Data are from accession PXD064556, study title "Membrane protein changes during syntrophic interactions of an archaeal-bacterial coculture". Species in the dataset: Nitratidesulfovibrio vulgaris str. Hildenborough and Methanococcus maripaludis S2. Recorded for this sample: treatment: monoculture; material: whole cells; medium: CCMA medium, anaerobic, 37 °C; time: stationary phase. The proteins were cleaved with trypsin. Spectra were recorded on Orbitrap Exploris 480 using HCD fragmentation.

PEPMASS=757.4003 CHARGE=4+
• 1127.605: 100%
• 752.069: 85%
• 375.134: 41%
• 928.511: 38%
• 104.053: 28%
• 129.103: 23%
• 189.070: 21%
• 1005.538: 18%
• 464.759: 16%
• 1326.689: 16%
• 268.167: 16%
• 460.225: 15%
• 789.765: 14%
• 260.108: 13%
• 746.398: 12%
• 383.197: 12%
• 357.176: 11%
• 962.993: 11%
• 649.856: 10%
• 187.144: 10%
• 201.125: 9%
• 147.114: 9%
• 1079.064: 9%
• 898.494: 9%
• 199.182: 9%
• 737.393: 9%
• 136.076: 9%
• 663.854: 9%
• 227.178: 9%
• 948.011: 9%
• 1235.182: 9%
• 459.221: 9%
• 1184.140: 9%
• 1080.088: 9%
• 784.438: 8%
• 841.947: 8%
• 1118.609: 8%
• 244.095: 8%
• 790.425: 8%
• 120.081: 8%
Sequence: MGADIATIPFDVLDKLFNHPLTDNGIAK
ID confidence: low
Other possibilities: MGADIATIPFDVIDKLFNHPLTDNGIAK - low
The I/L forms fit the peaks equally well.
Measured neutral mass: 3025.572 Da
Annotated peaks (first sequence): 104.053 is M immonium | 120.081 is F immonium | 129.103 is y1-H2O | 147.114 is y1 | 189.070 is b2 | 201.125 is y2-NH3 | 244.095 is GAD internal | 260.108 is b3 | 357.176 is GADI internal | 375.134 is b4 | 464.759 is y9 2+ | 663.854 is y12 2+ | 752.069 is y20 3+ | 784.438 is y14 2+ | 789.765 is y21 3+ | 841.947 is y15 2+ | 898.494 is y16 2+ | 928.511 is y9 | 948.011 is y17 2+ | 1005.538 is y18 2+ | 1079.064 is y19 2+ | 1118.609 is y20-H2O 2+ | 1127.605 is y20 2+ | 1184.140 is y21 2+ | 1326.689 is y12